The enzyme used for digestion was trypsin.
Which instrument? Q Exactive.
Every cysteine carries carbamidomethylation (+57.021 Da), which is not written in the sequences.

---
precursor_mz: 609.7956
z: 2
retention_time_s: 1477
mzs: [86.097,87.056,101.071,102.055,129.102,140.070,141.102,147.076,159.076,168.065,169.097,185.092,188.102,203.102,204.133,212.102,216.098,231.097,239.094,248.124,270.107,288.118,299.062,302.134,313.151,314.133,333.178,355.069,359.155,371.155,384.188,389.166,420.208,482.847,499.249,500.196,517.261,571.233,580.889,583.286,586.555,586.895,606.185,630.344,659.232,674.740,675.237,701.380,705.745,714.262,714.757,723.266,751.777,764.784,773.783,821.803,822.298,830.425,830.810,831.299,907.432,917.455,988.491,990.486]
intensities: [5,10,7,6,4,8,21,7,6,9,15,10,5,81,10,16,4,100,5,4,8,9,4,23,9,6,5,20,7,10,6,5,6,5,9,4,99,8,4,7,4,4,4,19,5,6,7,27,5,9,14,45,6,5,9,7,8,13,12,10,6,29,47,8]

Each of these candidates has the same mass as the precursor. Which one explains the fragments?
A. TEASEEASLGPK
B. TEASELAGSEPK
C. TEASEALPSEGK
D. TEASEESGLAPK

Answer: C
Matched b and y ion counts: 7 for A, 8 for B, 12 for C and 7 for D.

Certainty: 99%
Fragment matches:
- 86.097: imm. L/I
- 102.055: imm. E
- 129.102: y1-18
- 159.076: internal AS
- 185.092: internal PS
- 203.102: a2
- 204.133: y2
- 231.097: b2
- 270.107: internal EAS-18
- 288.118: internal EAS
- 302.134: b3
- 314.133: internal PSE
- 333.178: y3
- 359.155: internal ASEA
- 371.155: b4-18
- 389.166: b4
- 420.208: y4
- 499.249: y5-18
- 500.196: b5-18
- 517.261: y5
- 571.233: b6-18
- 630.344: y6
- 701.380: y7
- 830.425: y8
- 917.455: y9
- 988.491: y10